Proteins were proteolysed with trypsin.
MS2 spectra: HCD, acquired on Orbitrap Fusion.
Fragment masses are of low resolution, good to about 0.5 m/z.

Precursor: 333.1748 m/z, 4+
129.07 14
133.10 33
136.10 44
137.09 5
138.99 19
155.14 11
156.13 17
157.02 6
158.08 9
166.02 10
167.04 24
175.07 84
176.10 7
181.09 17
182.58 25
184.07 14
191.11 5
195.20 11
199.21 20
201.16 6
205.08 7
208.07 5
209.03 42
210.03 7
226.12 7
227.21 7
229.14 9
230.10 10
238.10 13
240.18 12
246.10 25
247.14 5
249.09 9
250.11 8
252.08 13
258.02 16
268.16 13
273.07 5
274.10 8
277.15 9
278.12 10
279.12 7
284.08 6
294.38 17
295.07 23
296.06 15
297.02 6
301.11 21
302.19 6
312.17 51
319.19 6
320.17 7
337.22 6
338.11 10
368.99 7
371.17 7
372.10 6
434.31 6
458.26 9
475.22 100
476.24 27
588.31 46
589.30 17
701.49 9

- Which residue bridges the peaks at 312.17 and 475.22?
  The gap amounts to 163.05; the matching residue is tyrosine (Y) at residue mass 163.06.

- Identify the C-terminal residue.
  Arginine, written R.

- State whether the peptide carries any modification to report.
  Yes. Modification(s): carbamidomethylation on C5.

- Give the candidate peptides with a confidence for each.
  NKEPC(cam)LLYHR (confidence 99%)

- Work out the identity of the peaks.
    475.22 y3
  175.07 y1
  312.17 y2
  588.31 y4
  136.10 imm Y
  476.24 y3 isotope
  589.30 y4 isotope
  158.08 y1-NH3
  701.49 y5